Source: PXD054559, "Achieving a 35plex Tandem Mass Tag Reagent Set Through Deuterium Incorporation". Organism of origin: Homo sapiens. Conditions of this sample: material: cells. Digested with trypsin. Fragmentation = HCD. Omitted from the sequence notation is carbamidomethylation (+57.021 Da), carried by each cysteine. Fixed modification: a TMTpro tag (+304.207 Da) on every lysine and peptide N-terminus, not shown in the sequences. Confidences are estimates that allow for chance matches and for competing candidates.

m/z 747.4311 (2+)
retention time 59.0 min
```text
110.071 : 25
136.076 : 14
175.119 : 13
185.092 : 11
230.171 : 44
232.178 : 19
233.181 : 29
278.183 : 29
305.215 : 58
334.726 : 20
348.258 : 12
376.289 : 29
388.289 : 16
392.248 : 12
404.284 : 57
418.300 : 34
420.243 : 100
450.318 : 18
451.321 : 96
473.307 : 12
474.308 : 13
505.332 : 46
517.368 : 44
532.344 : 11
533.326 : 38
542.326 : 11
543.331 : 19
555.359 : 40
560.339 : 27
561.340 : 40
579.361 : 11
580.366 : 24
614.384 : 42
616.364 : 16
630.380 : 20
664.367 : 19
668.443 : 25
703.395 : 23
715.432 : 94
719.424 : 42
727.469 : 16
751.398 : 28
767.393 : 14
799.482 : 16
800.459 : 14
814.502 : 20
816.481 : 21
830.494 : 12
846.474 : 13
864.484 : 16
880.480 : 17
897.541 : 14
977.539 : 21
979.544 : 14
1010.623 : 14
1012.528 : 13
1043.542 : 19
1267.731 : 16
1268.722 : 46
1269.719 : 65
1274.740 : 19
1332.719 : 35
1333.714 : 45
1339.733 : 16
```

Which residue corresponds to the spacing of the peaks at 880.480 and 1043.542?
Spacing 163.062 -> tyrosine (Y), residue mass 163.063.

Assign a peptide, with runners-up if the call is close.
DIM(ox)SIYK [confident]

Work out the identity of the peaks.
y1 451.321, y2 614.384, y3 727.469, y4 814.502, b1 420.243, b2 533.326, b4 767.393, b5 880.480, b6 1043.542, y5-CH4SO 897.541, y6-CH4SO 1010.623, b3-CH4SO 616.364, b4-CH4SO 703.395, b5-CH4SO 816.481, b6-CH4SO 979.544, a1 392.248, a2 505.332, prec-CH4SO++ 715.432, Y immonium 136.076, intact tag 305.215

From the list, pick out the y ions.
y1, y2, y3 and y4.

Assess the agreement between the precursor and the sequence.
Computed m/z 747.4301, giving +1.3 ppm error.

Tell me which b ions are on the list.
b1, b2, b4, b5 and b6.